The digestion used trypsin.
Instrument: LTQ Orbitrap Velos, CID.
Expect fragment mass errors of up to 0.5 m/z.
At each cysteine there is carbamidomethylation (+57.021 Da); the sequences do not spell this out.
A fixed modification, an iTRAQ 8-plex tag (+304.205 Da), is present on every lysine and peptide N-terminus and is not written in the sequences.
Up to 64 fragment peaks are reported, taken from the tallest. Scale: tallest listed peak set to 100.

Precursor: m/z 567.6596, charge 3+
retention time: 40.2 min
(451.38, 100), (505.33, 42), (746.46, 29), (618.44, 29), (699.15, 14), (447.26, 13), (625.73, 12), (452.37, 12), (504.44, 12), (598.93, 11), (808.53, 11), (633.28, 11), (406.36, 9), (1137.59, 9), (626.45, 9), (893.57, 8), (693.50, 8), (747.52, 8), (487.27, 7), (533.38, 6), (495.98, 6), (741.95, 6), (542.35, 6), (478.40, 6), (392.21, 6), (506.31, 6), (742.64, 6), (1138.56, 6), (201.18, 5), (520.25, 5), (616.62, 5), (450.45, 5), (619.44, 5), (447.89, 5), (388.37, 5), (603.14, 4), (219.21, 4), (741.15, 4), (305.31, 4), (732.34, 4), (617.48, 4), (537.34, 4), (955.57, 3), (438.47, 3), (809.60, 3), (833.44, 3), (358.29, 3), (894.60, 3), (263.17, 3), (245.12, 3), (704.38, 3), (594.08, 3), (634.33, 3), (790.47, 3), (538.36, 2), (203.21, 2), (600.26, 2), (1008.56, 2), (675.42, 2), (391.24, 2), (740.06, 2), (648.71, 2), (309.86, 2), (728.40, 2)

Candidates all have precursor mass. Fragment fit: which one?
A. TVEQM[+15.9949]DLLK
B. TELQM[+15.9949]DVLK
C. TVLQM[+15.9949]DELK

Which one? C, TVLQM[+15.9949]DELK. Tally of matched b and y ions: 7 for A, 4 for B and 15 for C.

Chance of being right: 0.99
Peak identities: 451.38 = y(1) | 746.46 = b(4) | 618.44 = b(3) | 447.26 = b(5)^2 | 625.73 = b(8)^2 | 452.37 = y(1) M+1 | 598.93 = y(7)^2 | 808.53 = y(4) | 406.36 = b(1) | 1137.59 = b(7) | 893.57 = b(5) | 693.50 = y(3) | 747.52 = b(4) M+1 | 542.35 = y(6)^2 | 478.40 = y(5)^2 | 1138.56 = b(7) M+1 | 619.44 = b(3) M+1 | 955.57 = y(5) | 809.60 = y(4) M+1 | 894.60 = b(5) M+1 | 790.47 = y(4)-H2O | 1008.56 = b(6)